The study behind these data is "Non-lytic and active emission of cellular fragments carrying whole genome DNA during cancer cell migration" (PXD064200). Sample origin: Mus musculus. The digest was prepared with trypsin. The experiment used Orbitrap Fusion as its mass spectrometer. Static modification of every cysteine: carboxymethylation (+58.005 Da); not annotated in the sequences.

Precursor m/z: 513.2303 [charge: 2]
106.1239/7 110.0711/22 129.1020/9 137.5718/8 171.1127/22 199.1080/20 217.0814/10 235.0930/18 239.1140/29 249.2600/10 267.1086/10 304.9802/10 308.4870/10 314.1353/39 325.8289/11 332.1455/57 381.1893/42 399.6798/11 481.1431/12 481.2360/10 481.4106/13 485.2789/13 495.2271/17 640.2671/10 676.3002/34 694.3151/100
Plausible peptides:
1) HTAAPTDPTD - 0.80
2) other - 0.20
Neutral mass: 1024.446 Da
Explained peaks:
  235.0930 y2+
  332.1455 y3+
  239.1140 b2+
  381.1893 b4+
  694.3151 b7+
  217.0814 y2-H2O+
  314.1353 y3-H2O+
  676.3002 b7-H2O+
  171.1127 int. PT-CO
  199.1080 int. PT
  110.0711 Imm-H